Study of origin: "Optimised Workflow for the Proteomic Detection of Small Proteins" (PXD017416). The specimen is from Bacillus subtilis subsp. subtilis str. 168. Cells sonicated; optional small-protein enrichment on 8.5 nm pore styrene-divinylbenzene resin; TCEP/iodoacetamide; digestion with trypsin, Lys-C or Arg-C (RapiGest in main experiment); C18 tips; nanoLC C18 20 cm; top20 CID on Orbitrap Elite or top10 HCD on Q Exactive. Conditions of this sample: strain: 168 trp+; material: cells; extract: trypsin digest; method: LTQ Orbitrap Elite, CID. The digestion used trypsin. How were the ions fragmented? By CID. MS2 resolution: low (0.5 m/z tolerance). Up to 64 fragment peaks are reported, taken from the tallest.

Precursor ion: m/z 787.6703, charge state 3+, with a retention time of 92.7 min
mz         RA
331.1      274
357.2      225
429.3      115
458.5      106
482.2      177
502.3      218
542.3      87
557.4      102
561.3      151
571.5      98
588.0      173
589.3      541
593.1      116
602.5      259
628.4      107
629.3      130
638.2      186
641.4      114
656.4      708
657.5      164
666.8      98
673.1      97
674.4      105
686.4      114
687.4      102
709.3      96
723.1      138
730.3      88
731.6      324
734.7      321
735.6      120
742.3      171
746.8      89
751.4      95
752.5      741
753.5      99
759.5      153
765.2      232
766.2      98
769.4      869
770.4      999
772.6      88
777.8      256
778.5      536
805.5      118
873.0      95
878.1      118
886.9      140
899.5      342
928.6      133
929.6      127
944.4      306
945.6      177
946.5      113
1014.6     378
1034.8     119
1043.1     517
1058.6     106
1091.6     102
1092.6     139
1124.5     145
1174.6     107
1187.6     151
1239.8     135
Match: IYC(cam)LHAWNEC(cam)DFYSPEEK (99%)
Mods: carbamidomethylation on C3 and carbamidomethylation on C10 | Elemental formula: C106H145N25O33S2 | Calculated monoisotopic mass: 2359.9878 Da | Precursor mass error: +0.5 ppm | Source protein: Uncharacterized protein YdfG (ydfG, P96684) | Observed mass: 2359.989 Da
Fragment ions: y4 502.3; y9++ 588.0; y5 589.3; b10++ 674.4; y11++ 709.3; b11-H2O++ 723.1; b11++ 731.6; y6 752.5; y6 isotope 753.5; b12++ 805.5; b13-H2O++ 878.1; b13++ 886.9; y7 899.5; b7 944.4; b7 isotope 945.6; y8 1014.6; y16++ 1043.1; b8 1058.6; y17++ 1124.5; y9 1174.6; b9 1187.6